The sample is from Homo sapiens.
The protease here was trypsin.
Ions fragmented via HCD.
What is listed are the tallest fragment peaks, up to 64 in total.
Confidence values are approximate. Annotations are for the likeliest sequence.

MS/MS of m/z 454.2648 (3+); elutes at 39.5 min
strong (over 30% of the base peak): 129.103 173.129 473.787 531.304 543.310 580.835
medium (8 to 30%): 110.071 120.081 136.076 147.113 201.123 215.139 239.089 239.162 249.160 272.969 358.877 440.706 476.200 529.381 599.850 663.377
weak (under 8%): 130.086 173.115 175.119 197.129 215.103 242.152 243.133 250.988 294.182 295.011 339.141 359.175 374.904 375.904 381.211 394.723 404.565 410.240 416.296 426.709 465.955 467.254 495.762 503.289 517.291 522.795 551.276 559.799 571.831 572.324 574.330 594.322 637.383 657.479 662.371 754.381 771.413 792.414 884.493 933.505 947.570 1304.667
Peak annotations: {"147.113": "y1", "416.296": "y3", "529.381": "y4", "657.479": "y5", "473.787": "y8^2+", "531.304": "y9^2+", "580.835": "y10^2+", "637.383": "y11^2+", "201.123": "b2", "129.103": "y1-18", "130.086": "y1-17", "571.831": "y10-18^2+", "572.324": "y10-17^2+", "173.129": "a2", "215.103": "VN(deam) internal"}
Possible identities:
1. SLVN(deam)SSDKIIRK, confident, 99%
Calculated mass: 1359.7722 Da | Precursor mass error: +0.3 ppm | From protein: CMP-N-acetylneuraminate-poly-alpha-2,8-sialyltransferase (ST8SIA4, Q92187) | Organism: Homo sapiens | Observed mass: 1359.773 Da | Stretches of unproven order: S5-D7, I10-R11